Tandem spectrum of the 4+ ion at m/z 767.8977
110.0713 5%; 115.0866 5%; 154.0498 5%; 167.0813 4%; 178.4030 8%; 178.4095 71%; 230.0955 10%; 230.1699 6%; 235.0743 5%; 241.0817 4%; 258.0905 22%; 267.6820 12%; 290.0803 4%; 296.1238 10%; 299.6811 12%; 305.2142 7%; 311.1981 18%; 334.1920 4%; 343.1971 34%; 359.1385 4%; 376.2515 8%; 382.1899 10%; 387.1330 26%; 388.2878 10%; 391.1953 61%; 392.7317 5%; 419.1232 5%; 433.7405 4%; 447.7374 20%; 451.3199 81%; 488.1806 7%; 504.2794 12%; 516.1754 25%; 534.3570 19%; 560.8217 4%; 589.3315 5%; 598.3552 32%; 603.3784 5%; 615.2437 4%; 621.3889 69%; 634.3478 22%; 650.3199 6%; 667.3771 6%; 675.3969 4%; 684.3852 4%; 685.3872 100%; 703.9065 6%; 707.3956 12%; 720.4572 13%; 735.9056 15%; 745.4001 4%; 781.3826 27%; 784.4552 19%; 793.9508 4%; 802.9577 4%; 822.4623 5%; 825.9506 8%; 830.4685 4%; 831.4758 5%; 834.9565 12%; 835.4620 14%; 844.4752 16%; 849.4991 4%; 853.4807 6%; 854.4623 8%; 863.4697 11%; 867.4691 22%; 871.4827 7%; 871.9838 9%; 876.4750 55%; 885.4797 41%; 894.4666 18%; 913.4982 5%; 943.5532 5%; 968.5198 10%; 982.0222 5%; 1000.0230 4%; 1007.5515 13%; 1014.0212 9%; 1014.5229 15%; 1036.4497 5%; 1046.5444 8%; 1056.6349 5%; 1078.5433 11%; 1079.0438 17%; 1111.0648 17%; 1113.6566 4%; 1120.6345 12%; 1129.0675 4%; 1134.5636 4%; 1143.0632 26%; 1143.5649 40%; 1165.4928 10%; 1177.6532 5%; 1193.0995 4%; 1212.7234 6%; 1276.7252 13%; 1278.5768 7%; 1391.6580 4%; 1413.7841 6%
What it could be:
#1 [+304.2071]-AGSNM[+15.9949]LLIGVHGPTTPC[+57.0215]EEVSM[+15.9949]K[+304.2071] | secure
Molecular formula: C118[13C]14H220N30[15N]4O42S3
Monoisotopic mass: 3067.5638 Da
Bond coverage: 18 of 22
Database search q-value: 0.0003
Residues whose order the peaks leave open: G2-N4, P13-T14, P16-C17
Fragment assignments:
imm H 110.07
int. PC[+57.0215]-CO 230.10
int. SM[+15.9949] 235.07
int. PC[+57.0215] 258.09
y2-CH4SO²⁺ 267.68
int. C[+57.0215]E 290.08
y2²⁺ 299.68
tag ion 305.21
y3-CH4SO²⁺ 311.20
y3-H2O²⁺ 334.19
y3²⁺ 343.20
int. TPC[+57.0215] 359.14
b1 376.25
int. PC[+57.0215]E 387.13
y4²⁺ 392.73
int. C[+57.0215]EE 419.12
y1 451.32
int. TPC[+57.0215]E 488.18
int. PC[+57.0215]EE 516.18
y2-CH4SO 534.36
y2 598.36
int. PC[+57.0215]EEV 615.24
y3-CH4SO 621.39
b4 634.35
y8²⁺ 650.32
y3-H2O 667.38
y3 685.39
b11²⁺ 707.40
y4-CH4SO 720.46
b12²⁺ 735.91
b5 781.38
y4 784.46
b14-H2O²⁺ 825.95
b6-CH4SO 830.47
b14²⁺ 834.96
b14²⁺ 13C 835.46
y5-CH4SO 849.50
b15-H2O²⁺ 876.48
b15²⁺ 885.48
b6 894.47
y5 913.50
b7-CH4SO 943.55
b7 1007.55
b17²⁺ 1014.02
b17²⁺ 13C 1014.52
b8-CH4SO 1056.63
b18²⁺ 1078.54
y17-H2O²⁺ 1079.04
b9-CH4SO 1113.66
b8 1120.63
b19²⁺ 1143.06
b19²⁺ 13C 1143.56
b9 1177.65
b10-CH4SO 1212.72
b10 1276.73
b11 1413.78

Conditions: This one is from Homo sapiens. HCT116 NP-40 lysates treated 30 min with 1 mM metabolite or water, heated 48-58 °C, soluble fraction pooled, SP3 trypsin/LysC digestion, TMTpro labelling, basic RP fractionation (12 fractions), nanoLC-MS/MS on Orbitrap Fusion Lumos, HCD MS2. Sample details: strain: HCT116; material: cell lysate; extract: soluble fraction after 48-58 °C heat gradient; multiplexed treatments: water control, O-acetyl-ADP-ribose, ADP-ribose, nicotinamide, NAD, AMP (1 mM each). The digesting enzyme was trypsin. Spectra were recorded on Orbitrap Fusion Lumos using HCD fragmentation.